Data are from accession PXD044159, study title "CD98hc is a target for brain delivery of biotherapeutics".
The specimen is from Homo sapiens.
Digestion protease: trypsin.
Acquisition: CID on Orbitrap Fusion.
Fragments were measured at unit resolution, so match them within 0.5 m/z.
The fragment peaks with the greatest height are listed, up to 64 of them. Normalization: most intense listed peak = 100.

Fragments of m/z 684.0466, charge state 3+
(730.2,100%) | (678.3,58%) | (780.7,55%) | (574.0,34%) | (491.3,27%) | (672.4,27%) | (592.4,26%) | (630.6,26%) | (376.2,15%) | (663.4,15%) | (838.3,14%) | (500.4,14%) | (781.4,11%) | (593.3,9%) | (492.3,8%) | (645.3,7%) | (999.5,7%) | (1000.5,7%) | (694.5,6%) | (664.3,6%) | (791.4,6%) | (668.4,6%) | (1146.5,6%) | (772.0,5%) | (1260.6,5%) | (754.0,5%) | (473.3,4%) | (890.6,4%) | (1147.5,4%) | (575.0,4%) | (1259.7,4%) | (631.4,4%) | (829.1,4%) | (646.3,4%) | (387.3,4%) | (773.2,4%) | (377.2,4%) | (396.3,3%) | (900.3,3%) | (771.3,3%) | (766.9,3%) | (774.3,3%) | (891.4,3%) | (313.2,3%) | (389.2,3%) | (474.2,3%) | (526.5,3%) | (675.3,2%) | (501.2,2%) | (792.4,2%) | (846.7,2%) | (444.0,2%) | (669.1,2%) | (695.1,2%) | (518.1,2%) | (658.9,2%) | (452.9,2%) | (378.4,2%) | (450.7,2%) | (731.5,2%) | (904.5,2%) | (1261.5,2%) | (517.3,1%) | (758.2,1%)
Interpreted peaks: 376.2 [y1+]; 491.3 [y2+]; 592.4 [y3+]; 663.4 [y4+]; 791.4 [y5+]; 396.3 [y5++]; 904.5 [y6+]; 999.5 [b7+]; 500.4 [b7++]; 1146.5 [b8+]; 574.0 [b8++]; 1259.7 [b9+]; 630.6 [b9++]; 694.5 [b10++]; 730.2 [b11++]; 780.7 [b12++]; 838.3 [b13++]; 473.3 [y2-H2O+]; 645.3 [y4-H2O+]; 781.4 [y12-NH3++ or y12-H2O++]; 678.3 [precursor-H2O+++]; 377.2 [y1+ 13C]; 492.3 [y2+ 13C]; 593.3 [y3+ 13C]; 646.3 [y4-H2O+ 13C]; 664.3 [y4+ 13C]; 792.4 [y5+ 13C]; 1147.5 [b8+ 13C]
Proposed peptides:
#1 [TMT6plex]-LEQGENVFLQATDK[TMT6plex] 99%
Theoretical neutral mass: 2049.1148 Da | Intensity explained: 78% | Cleavages seen: 7 of 13 | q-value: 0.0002 | Source protein: Complement C1q subcomponent subunit B (C1QB, P02746) | Residues: 216-229 | Taxon: Homo sapiens | Measured neutral mass: 2049.118 Da | Order not shown by the fragments: L1-V7